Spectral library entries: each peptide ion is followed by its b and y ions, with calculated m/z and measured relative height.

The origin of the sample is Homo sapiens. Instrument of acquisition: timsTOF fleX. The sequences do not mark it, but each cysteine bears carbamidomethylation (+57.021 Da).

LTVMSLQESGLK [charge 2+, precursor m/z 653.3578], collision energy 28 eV
260.197 [0.418] "y2"
314.207 [0.336] "b3"
404.250 [0.642] "y4"
445.248 [0.381] "b4"
532.280 [0.702] "b5"
533.293 [0.813] "y5"
661.352 [0.485] "y6"
773.423 [0.485] "b7"
774.436 [0.500] "y7"
861.468 [1.000] "y8"
902.465 [0.067] "b8"
992.508 [0.575] "y9"
1046.519 [0.396] "b10"
1091.577 [0.739] "y10"
1159.603 [0.067] "b11"
1192.624 [0.067] "y11"

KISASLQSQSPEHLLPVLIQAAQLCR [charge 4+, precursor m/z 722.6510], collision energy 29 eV
335.150 [0.210] "y2"
359.687 [0.117] "y6^2"
423.716 [0.201] "y7^2"
448.234 [0.157] "y3"
480.258 [0.251] "y8^2"
536.800 [0.176] "y9^2"
576.292 [0.321] "y4"
634.861 [0.201] "y11^2"
647.329 [0.744] "y5"
718.366 [0.239] "y6"
753.899 [0.283] "b14^2"
810.441 [0.623] "b15^2"
846.425 [0.229] "y7"
908.502 [0.151] "b17^2"
943.521 [0.027] "b9"
959.509 [0.052] "y8"
965.044 [1.000] "b18^2"
1021.586 [0.216] "b19^2"
1072.593 [0.090] "y9"
1085.615 [0.101] "b20^2"
1121.134 [0.130] "b21^2"
1220.682 [0.050] "b23^2"

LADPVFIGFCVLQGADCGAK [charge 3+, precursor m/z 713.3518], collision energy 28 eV
300.155 [0.439] "b3"
397.208 [1.000] "b4"
403.677 [0.676] "y8^2"
435.202 [0.518] "y4"
496.277 [0.748] "b5"
621.266 [0.388] "y6"
643.345 [0.180] "b6"
663.302 [0.503] "y12^2"
678.288 [0.957] "y7"
691.813 [0.503] "y13^2"
756.429 [0.669] "b7"
806.346 [0.489] "y8"
813.451 [0.345] "b8"
919.430 [0.834] "y9"
919.950 [0.669] "y17^2"
960.519 [0.410] "b9"

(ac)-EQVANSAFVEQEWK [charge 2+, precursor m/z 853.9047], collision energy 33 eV
470.225 [0.644] "b4"
584.267 [0.529] "b5"
889.405 [0.402] "b8"
1117.516 [1.000] "b10"
1237.585 [0.632] "y10"
1308.622 [0.287] "y11"
1407.690 [0.460] "y12"

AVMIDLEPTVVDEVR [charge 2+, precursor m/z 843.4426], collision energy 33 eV
302.153 [0.207] "b3"
415.237 [0.612] "b4"
518.257 [0.491] "y4"
530.264 [0.733] "b5"
617.325 [0.811] "y5"
643.348 [0.181] "b6"
772.391 [1.000] "b7"
817.441 [0.491] "y7"
914.494 [0.931] "y8"
1043.537 [0.621] "y9"
1156.621 [0.293] "y10"
1271.648 [0.543] "y11"
1283.655 [0.302] "b12"

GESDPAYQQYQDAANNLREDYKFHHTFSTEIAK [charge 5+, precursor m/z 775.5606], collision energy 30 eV
331.234 [0.626] "y3"
389.130 [0.458] "b4"
460.277 [0.275] "y4"
486.183 [0.214] "b5"
517.269 [0.153] "y9^2"
557.220 [0.489] "b6"
720.284 [1.000] "b7"
795.425 [0.160] "y7"
848.342 [0.168] "b8"
896.472 [0.275] "y8"
976.401 [0.389] "b9"
1011.451 [0.656] "b18^2"
1139.464 [0.473] "b10"
1170.590 [0.069] "y10"
1382.550 [0.153] "b12"

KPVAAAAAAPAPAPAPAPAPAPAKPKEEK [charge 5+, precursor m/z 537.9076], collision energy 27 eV
325.223 [1.000] "b3"
467.298 [0.561] "b5"
538.335 [0.388] "b6"
547.814 [0.681] "y10^2"
609.372 [0.440] "b7"
630.346 [0.741] "y5"
631.859 [0.759] "y12^2"
667.377 [0.483] "y13^2"
680.409 [0.561] "b8"
715.904 [0.681] "y14^2"
751.446 [0.793] "b9"
799.949 [0.595] "y16^2"
829.478 [0.362] "y7"
926.531 [0.241] "y8"
997.568 [0.388] "y9"
1087.626 [0.689] "b13"
1094.620 [0.474] "y10"
1205.684 [0.526] "b27^2"

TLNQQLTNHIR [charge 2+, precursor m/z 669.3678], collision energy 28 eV
288.203 [0.527] "y2"
329.182 [0.757] "b3"
425.262 [1.000] "y3"
457.241 [0.459] "b4"
539.305 [0.284] "y4"
585.299 [0.716] "b5"
640.353 [0.771] "y5"
698.383 [0.933] "b6"
753.437 [1.000] "y6"
881.495 [0.500] "y7"
913.474 [0.689] "b8"
1123.597 [0.541] "y9"

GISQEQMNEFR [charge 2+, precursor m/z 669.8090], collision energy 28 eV
258.145 [0.096] "b3"
322.187 [0.287] "y2"
386.203 [0.164] "b4"
451.230 [0.393] "y3"
515.246 [0.239] "b5"
565.273 [1.000] "y4"
643.305 [0.171] "b6"
696.313 [0.580] "y5"
774.345 [0.283] "b7"
824.372 [0.833] "y6"
888.388 [0.382] "b8"
953.415 [0.826] "y7"
1017.431 [0.150] "b9"
1081.473 [0.177] "y8"
1164.499 [0.150] "b10"
1168.505 [0.420] "y9"

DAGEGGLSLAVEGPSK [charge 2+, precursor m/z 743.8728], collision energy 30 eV
244.093 [0.449] "b3"
331.198 [0.603] "y3"
373.135 [0.481] "b4"
388.219 [0.449] "y4"
430.157 [0.570] "b5"
487.178 [1.000] "b6"
517.262 [0.750] "y5"
600.262 [0.756] "b7"
616.330 [0.769] "y6"
687.294 [0.532] "b8"
687.367 [0.814] "y7"
800.378 [0.923] "b9"
800.451 [0.596] "y8"
871.416 [0.718] "b10"
887.483 [0.789] "y9"
970.484 [0.276] "b11"
1000.567 [0.128] "y10"
1057.589 [0.301] "y11"
1099.527 [0.500] "b12"
1114.610 [0.397] "y12"
1156.548 [0.186] "b13"
1243.653 [0.160] "y13"
1300.674 [0.276] "y14"

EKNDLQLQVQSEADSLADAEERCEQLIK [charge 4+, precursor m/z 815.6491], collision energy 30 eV
364.682 [0.679] "b6^2"
485.254 [0.161] "b8^2"
534.788 [0.726] "b9^2"
598.817 [0.345] "b10^2"
600.299 [0.381] "b5"
642.333 [0.470] "b11^2"
695.835 [0.298] "y11^2"
706.854 [0.726] "b12^2"
728.357 [0.345] "b6"
731.354 [1.000] "y12^2"
831.412 [0.565] "y14^2"
841.441 [0.571] "b7"
843.402 [0.506] "b15^2"
888.925 [0.571] "y15^2"
924.444 [0.286] "y16^2"
935.463 [0.393] "b17^2"
946.514 [0.250] "y7"
969.500 [0.310] "b8"
988.965 [0.333] "y17^2"
1032.481 [0.470] "y18^2"
1068.568 [0.363] "b9"
1096.510 [0.845] "y19^2"
1146.045 [0.524] "y20^2"
1196.627 [0.238] "b10"
1210.074 [0.333] "y21^2"
1315.604 [0.327] "b23^2"

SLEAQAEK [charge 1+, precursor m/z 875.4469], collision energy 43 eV
330.166 [0.936] "b3"
347.193 [0.753] "y3"
529.262 [0.108] "b5"
546.288 [0.613] "y5"
600.299 [1.000] "b6"
729.341 [0.495] "b7"

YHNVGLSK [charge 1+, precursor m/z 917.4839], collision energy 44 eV
301.130 [0.695] "b2"
347.229 [0.514] "y3"
415.172 [0.781] "b3"
503.319 [0.714] "y5"
514.241 [0.286] "b4"
571.262 [0.562] "b5"
617.362 [1.000] "y6"
684.346 [0.686] "b6"
754.421 [0.667] "y7"
771.378 [0.638] "b7"